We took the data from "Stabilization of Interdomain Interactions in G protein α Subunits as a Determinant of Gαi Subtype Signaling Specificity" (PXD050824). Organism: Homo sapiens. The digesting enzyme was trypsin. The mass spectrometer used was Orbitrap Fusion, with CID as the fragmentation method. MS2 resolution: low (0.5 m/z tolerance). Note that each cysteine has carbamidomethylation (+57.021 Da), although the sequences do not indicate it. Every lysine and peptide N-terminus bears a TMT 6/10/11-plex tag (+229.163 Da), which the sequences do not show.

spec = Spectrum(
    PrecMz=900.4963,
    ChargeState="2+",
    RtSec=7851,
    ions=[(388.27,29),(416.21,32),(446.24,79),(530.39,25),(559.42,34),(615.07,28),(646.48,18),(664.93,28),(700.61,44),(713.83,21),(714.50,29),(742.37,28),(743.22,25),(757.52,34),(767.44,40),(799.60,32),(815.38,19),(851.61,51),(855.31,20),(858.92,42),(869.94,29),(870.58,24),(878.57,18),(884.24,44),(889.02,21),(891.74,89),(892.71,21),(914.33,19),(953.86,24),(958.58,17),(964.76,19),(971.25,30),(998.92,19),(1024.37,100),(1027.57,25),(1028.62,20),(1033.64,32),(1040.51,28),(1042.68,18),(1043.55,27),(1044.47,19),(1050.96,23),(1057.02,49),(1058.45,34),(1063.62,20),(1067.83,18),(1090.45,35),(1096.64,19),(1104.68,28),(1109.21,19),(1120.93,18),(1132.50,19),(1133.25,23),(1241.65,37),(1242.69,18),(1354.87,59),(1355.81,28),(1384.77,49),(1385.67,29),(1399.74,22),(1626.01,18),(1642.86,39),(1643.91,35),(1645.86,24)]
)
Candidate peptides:
1) TDLHAFENLEIIR - high
Modified residues: only the fixed ones
Calculated mass: 1798.9780 Da
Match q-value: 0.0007
Protein match: Epidermal growth factor receptor (EGFR, P00533)
Measured neutral mass: 1798.978 Da
Fragment annotation:
ion	m/z
y4	530.39
y6	757.52
y8	1033.64
y9	1104.68
y10	1241.65
y11	1354.87
b2	446.24
b3	559.42
b5	767.44
b7	1043.55
b10	1399.74
b10++	700.61
b12	1626.01
precursor-H2O++	891.74
b7 13C	1044.47
y10 13C	1242.69
y11 13C	1355.81